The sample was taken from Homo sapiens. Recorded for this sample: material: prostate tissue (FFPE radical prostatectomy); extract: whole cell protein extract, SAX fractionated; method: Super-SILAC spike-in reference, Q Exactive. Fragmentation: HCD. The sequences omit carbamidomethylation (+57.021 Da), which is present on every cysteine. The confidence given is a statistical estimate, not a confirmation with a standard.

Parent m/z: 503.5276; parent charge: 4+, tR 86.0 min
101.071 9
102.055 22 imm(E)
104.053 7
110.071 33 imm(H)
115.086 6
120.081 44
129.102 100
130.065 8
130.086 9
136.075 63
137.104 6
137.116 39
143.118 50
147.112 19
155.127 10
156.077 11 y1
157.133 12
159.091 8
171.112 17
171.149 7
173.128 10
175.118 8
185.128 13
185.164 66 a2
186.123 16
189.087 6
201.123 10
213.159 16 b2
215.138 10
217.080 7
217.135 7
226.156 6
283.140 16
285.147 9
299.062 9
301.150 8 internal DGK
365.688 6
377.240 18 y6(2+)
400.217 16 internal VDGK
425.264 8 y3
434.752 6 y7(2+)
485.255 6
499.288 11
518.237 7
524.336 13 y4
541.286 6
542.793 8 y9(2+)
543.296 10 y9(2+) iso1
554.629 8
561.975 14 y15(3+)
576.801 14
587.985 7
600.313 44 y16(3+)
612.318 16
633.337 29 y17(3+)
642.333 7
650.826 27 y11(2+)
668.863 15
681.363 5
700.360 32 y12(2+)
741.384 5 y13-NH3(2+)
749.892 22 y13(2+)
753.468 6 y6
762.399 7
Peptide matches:
  IVDGKVVSETN[Deamidated]DTKVLRH - 99%
Chemical formula: C86H147N25O30 | Monoisotopic mass: 2010.0746 Da | Share of listed intensity explained: 39% | Organism: Homo sapiens | Stretches of unproven order: G4-K5, S8-E9, T10-N11, T13-K14, L16-R17